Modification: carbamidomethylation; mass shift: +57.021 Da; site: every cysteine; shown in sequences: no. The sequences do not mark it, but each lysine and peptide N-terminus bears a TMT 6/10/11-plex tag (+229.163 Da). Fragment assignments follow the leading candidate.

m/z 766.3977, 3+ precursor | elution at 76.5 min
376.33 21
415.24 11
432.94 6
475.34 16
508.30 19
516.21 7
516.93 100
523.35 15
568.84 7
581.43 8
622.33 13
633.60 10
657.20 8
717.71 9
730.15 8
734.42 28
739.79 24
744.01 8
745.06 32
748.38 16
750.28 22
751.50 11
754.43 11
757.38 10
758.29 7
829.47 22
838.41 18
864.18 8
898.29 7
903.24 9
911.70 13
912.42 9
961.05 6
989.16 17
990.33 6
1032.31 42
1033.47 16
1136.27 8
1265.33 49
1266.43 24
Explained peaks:
* 376.33 = y1
* 415.24 = b6^2+
* 432.94 = y5^2+
* 475.34 = y2
* 516.93 = y7^2+
* 568.84 = b8^2+
* 581.43 = y8^2+
* 622.33 = y3
* 633.60 = b9^2+
* 717.71 = b11^2+
* 750.28 = y4
* 829.47 = b6
* 838.41 = b13^2+
* 864.18 = y5
* 911.70 = b14^2+
* 1032.31 = y7
* 1033.47 = y7 13C
* 1136.27 = b8
* 1265.33 = b9
* 1266.43 = b9 13C
Candidate peptides:
1. AEITNACFEPANQM[+15.9949]VK: 0.99
Molecular formula: C93[13C]8H163N23[15N]2O31S2; Precursor error: +5.0 ppm; Bonds covered: 8 of 15; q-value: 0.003; Observed mass: 2296.171 Da

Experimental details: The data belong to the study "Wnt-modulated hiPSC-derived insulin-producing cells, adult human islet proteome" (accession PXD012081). The sample was sourced from Homo sapiens. Experimental condition: run type: fraction series; material: hiPSC-derived pancreatic endocrine cells and adult pancreatic islets (mixed in TMT pool); extract: basic pH reversed-phase peptide fraction. The protease used was trypsin. Which instrument and fragmentation? Orbitrap Fusion and CID. The fragment scans are low resolution (about ±0.5 m/z).